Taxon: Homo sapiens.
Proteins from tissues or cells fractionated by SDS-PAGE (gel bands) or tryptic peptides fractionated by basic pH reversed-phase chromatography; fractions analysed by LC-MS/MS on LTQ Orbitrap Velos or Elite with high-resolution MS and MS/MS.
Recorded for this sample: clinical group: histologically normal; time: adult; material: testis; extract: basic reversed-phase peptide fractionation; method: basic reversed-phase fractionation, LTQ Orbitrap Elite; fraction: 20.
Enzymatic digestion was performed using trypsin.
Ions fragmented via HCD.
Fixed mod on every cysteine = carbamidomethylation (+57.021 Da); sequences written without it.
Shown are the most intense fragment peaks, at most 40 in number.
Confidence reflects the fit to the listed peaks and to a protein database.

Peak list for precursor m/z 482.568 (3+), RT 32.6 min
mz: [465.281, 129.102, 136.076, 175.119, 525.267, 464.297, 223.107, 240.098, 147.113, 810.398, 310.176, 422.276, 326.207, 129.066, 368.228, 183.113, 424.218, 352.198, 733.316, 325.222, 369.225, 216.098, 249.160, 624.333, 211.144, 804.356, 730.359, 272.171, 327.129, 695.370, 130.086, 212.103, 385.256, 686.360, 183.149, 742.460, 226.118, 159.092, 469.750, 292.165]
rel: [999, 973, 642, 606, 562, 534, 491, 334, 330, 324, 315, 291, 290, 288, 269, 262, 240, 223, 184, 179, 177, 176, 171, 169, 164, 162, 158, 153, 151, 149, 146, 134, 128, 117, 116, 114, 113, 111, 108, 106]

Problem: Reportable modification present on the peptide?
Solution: No modification to report.

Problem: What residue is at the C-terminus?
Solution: K (lysine).

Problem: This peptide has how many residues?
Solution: It has 12 residues.

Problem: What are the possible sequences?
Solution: EQSYKDAVTNYK
Confidence: 0.99

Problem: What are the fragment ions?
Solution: 129.102 -> y1-H2O; 136.076 -> immonium Y; 525.267 -> y4; 240.098 -> b2-H2O; 147.113 -> y1; 810.398 -> y7; 310.176 -> y2; 424.218 -> y3; 733.316 -> b6-H2O; 624.333 -> y5; 804.356 -> b7-H2O; 327.129 -> b3-H2O; 695.370 -> y6; 130.086 -> y1-NH3; 469.750 -> y8²⁺; 292.165 -> y2-H2O